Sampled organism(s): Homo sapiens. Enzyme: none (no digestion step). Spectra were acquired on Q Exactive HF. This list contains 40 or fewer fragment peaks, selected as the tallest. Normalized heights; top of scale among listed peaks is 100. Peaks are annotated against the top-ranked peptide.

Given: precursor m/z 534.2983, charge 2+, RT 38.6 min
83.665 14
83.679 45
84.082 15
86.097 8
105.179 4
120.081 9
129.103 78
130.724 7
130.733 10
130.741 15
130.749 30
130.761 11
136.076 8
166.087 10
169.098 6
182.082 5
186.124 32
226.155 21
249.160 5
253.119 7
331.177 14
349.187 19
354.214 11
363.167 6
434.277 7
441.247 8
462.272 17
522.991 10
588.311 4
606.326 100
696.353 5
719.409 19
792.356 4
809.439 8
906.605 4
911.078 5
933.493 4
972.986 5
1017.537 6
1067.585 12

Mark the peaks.
84.082 -> immonium K-NH3, 86.097 -> immonium L/I, 120.081 -> immonium F, 136.076 -> immonium Y, 166.087 -> y1+, 169.098 -> b2-NH3+, 186.124 -> b2+, 226.155 -> internal PK, 253.119 -> y2+, 331.177 -> b3-H2O+, 349.187 -> b3+, 354.214 -> internal PKQ, 363.167 -> y3-H2O+, 434.277 -> a4+, 441.247 -> internal PKQS, 462.272 -> b4+, 588.311 -> y5-H2O+, 606.326 -> y5+, 719.409 -> y6+, 1067.585 -> p+

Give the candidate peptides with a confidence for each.
GKYIPKQSF, 0.99